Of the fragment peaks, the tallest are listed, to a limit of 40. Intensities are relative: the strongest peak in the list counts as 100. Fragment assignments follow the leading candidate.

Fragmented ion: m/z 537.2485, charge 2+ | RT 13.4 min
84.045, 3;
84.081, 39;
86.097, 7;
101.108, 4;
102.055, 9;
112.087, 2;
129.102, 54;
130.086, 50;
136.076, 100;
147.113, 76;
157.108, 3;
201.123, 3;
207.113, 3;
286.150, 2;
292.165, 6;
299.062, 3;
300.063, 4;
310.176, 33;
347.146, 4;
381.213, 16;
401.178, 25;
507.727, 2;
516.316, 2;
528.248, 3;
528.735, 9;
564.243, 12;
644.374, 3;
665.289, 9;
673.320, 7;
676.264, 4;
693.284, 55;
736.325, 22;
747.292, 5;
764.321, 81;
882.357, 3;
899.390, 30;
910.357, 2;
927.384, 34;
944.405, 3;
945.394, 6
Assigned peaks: Imm-E-H2O at 84.045; Imm-K-NH3 at 84.081; Imm-K at 101.108; Imm-E at 102.055; Imm-R-NH3 at 112.087; y1-H2O at 129.102; y1-NH3 at 130.086; Imm-Y at 136.076; y1 at 147.113; b2 at 286.150; y2-H2O at 292.165; y2 at 310.176; b5^2 at 347.146; y3 at 381.213; b3 at 401.178; prec-H2O^2 at 528.248; prec-NH3^2 at 528.735; b4 at 564.243; a5 at 665.289; y5 at 673.320; b5-NH3 at 676.264; b5 at 693.284; a6 at 736.325; b6-NH3 at 747.292; b6 at 764.321; a7 at 899.390; b7-NH3 at 910.357; b7 at 927.384
What it could be: {"REDYEAYK": "99%"}
PTMs: none | Elemental formula: C47H68N12O17 | Bonds covered: 6 of 7

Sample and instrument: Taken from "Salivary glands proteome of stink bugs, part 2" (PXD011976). The analysed material came from Nezara viridula. Experimental condition: material: salivary glands; sex and stage: mature female; extract: soluble protein extract, trypsin digest. The enzyme used for digestion was trypsin. Mass spectrometer used: Q Exactive Plus.